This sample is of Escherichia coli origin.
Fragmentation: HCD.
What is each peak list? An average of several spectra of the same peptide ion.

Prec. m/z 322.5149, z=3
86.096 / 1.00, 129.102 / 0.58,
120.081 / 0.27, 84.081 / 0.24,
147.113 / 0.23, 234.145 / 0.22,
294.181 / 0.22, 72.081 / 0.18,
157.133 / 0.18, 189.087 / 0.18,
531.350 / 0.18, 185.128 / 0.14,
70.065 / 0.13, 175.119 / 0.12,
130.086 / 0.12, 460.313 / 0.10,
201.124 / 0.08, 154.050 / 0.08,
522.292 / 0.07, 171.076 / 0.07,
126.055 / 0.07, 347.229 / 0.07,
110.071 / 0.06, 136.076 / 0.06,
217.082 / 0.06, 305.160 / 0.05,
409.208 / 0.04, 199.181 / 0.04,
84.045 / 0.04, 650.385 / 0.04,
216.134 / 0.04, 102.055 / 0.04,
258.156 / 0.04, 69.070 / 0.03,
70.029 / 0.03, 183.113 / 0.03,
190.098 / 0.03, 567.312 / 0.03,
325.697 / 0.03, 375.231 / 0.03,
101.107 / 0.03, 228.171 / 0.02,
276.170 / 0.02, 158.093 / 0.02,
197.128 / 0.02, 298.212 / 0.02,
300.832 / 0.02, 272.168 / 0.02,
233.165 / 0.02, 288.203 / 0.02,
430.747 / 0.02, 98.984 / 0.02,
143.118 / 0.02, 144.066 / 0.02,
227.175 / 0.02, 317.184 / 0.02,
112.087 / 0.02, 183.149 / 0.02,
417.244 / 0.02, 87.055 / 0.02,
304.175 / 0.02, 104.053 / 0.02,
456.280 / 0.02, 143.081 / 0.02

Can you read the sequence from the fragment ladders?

Precursor neutral mass is 964.523 Da (m/z 322.5149, charge state 3+).

y series from the C-terminal end, starting value H2O + H+ (19.018):
y1 147.113: +128.095 = K
y2 294.181: +147.068 = F
y3 409.208: +115.027 = D
y4 522.292: +113.084 = L/I
y5 650.385: +128.093 = K
Step from the last y ion to MH+: 315.15 = a stretch that the mass alone does not identify

Reading, N- to C-terminus: [315.15]KLDFK (unresolved stretches are given as masses). L stands for leucine or isoleucine, which have the same mass.

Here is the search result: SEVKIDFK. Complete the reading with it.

SEV weighs 315.143, for the gap of 315.15.
Total: 964.523 Da calculated, 964.523 Da from the precursor.

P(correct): 99%
Identified fragments:
86.10	L/I immonium
129.10	y1-18
120.08	F immonium
84.08	K-17 immonium
147.11	y1
294.18	y2
72.08	V immonium
189.09	a2
130.09	y1-17
522.29	y4
217.08	b2
409.21	y3
84.05	E-18 immonium
650.39	y5
102.06	E immonium
325.70	y5^2
375.23	y6^2
101.11	K immonium
228.17	internal-VK
276.17	y2-18
430.75	y7-18^2
317.18	y5-17^2
456.28	internal-VKID